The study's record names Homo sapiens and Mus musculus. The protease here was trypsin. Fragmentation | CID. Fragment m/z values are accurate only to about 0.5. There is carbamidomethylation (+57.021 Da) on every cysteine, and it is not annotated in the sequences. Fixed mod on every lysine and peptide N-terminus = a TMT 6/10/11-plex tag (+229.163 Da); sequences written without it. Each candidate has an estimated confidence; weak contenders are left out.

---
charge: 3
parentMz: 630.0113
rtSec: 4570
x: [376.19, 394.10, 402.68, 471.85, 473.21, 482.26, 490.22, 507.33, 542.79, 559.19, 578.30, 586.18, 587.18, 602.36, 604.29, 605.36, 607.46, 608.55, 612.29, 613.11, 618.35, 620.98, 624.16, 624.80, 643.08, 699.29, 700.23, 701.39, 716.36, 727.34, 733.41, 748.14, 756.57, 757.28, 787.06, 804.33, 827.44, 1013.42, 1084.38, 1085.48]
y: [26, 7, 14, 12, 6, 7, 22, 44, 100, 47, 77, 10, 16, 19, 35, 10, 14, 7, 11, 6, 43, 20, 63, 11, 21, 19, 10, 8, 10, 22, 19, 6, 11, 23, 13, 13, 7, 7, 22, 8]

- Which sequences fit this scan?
  DQLIQDAAAENNK, confident

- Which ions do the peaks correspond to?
  376.19 = y1 +K; 490.22 = y2 +N; 604.29 = y3 +N; 733.41 = y4 +E; 804.33 = y5 +A; 402.68 = y5++; 699.29 = b4; 827.44 = b5 +Q; 471.85 = b6++ +D; 1013.42 = b7 +A; 507.33 = b7++; 1084.38 = b8 +A; 542.79 = b8++; 578.30 = b9++ +A; 757.28 = b12++ +ENN; 716.36 = y4-NH3; 643.08 = b10++ or y10-H2O++; 624.16 = parent-H2O+++; 605.36 = y3 isotope; 700.23 = b4 isotope; 1085.48 = b8 isotope

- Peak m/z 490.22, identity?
  m/z 490.22 corresponds to y2, i.e. the last 2 residues (NK), charge 1+.

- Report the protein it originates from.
  Golgb1 protein (Golgb1, B2RWW2, Mus musculus), residues 2483 to 2495.

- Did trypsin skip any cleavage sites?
  Zero missed sites.